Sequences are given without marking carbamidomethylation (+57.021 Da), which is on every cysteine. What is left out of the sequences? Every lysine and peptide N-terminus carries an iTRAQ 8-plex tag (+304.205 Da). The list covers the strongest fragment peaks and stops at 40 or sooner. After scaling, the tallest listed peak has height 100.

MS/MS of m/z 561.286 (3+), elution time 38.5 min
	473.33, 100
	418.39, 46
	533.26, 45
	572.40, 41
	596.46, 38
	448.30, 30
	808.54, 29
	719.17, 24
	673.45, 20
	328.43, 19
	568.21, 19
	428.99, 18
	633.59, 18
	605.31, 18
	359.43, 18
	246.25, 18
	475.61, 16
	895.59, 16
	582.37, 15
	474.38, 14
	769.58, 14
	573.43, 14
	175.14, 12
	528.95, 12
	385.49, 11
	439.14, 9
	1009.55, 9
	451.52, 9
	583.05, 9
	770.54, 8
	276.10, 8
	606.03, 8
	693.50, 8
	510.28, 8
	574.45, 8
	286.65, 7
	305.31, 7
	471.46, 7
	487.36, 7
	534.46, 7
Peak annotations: y4 (473.33), b1 (418.39), b2 (533.26), y5 (572.40), b8-H2O^2 (596.46), b5^2 (448.30), b4 (808.54), b10^2 (719.17), y6 (673.45), y6-H2O^2 (328.43), y8-H2O^2 (428.99), b8^2 (605.31), y3 (359.43), y2 (246.25), b5 (895.59), y4+i (474.38), y5+i (573.43), y1 (175.14), y7-H2O^2 (385.49), b6 (1009.55), b3 (693.50), y5^2 (286.65), b2+i (534.46)
Proposed peptide: LDCDSNTVNLAR [0.99]
Mods: only the fixed ones | Chemical formula: C61[13C]7H116N21[15N]O25S | Calculated monoisotopic mass: 1680.8408 Da | Explained intensity: 76% | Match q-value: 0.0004 | Neutral mass: 1680.836 Da | Residues whose order the peaks leave open: none

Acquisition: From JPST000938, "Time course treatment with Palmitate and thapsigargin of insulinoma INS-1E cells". Species of origin: Rattus rattus. Sample details: material: INS-1E insulinoma cells; strain: INS-1E. Proteins were proteolysed with trypsin. Peptides were fragmented with CID and the spectra were recorded on LTQ Orbitrap Velos. MS2 resolution: low (0.5 m/z tolerance).